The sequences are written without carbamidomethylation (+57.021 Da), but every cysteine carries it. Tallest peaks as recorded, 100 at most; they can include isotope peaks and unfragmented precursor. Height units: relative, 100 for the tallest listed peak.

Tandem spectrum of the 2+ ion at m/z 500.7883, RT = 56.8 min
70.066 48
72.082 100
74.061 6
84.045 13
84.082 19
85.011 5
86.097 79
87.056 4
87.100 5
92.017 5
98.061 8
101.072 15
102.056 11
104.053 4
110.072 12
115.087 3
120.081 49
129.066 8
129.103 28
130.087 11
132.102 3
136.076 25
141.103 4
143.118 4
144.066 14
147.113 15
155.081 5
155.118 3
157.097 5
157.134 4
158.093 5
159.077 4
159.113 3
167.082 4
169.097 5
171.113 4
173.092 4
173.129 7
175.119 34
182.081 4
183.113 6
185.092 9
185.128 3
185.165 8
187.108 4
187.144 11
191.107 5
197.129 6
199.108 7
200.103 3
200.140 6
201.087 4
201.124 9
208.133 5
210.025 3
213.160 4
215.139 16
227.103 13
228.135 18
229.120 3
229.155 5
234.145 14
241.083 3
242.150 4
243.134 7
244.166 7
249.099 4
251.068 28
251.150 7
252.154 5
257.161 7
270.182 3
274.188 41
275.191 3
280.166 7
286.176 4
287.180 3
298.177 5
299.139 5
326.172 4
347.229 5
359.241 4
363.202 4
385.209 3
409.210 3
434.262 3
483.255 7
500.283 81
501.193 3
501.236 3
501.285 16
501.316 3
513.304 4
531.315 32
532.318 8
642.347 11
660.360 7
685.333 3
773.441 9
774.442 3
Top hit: AGVLEPSISK
Probability: 99%
PTMs: none
Neutral mass: 999.562 Da
Order not fixed by the main ion series: A1-G2
Interpreted peaks:
| m/z | ion |
|---|---|
| 147.11 | y1 |
| 234.15 | y2 |
| 347.23 | y3 |
| 434.26 | y4 |
| 531.32 | y5 |
| 660.36 | y6 |
| 773.44 | y7 |
| 129.07 | b2 |
| 228.14 | b3 |
| 129.10 | y1-H2O |
| 130.09 | y1-NH3 |
| 513.30 | y5-H2O |
| 642.35 | y6-H2O |
| 101.07 | a2 |
| 200.14 | a3 |
| 270.18 | internal GVL |
| 280.17 | internal PSI-H2O |
| 298.18 | internal PSI |
| 385.21 | internal PSIS |
| 70.07 | imm(P) |
| 72.08 | imm(V) |
| 84.05 | imm(E-H2O) |
| 84.08 | imm(K-NH3) |
| 86.10 | imm(L/I) |
| 102.06 | imm(E) |
| 87.10 | imm(L/I) isotope |
| 532.32 | y5 isotope |
| 774.44 | y7 isotope |

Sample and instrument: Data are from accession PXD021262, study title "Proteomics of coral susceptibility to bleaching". Sample conditions: organism: Montipora capitata; material: coral tissue and skeletal matrix. Digestion protease: trypsin. Instrument: Q Exactive, HCD.